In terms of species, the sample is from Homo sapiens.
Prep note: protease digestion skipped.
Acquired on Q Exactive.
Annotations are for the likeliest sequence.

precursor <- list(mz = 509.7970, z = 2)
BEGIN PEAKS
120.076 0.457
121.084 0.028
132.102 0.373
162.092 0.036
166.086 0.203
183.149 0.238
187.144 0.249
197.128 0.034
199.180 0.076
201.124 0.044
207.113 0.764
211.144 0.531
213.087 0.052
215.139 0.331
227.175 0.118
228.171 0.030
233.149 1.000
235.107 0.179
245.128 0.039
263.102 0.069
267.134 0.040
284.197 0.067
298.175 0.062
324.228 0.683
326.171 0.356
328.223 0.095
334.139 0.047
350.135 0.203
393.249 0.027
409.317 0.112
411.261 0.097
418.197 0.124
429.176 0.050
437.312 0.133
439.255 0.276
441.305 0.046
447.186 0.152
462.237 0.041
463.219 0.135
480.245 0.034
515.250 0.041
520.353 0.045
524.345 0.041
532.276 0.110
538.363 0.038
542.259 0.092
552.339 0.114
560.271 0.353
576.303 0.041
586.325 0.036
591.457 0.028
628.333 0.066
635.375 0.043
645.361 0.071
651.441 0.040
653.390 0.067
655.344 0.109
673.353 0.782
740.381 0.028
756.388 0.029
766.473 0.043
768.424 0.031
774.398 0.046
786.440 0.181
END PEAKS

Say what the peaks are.
132.102 → y1
183.149 → internal PL-CO
199.180 → internal LL-CO
207.113 → a2
211.144 → internal PL
213.087 → internal DP
215.139 → y2-H2O
227.175 → internal LL
233.149 → y2
235.107 → b2
263.102 → internal FD
324.228 → internal PLL
326.171 → internal DPL
328.223 → y3-H2O
350.135 → b3
429.176 → b4-H2O
437.312 → internal PLLI
439.255 → internal DPLL
441.305 → y4-H2O
447.186 → b4
532.276 → a5
538.363 → internal PLLIT
542.259 → b5-H2O
560.271 → b5
645.361 → a6
651.441 → y6-H2O
655.344 → b6-H2O
673.353 → b6
766.473 → y7-H2O
768.424 → b7-H2O
786.440 → b7

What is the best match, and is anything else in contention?
SFDPLLITL
Estimated confidence: 99%
Other contenders: nothing close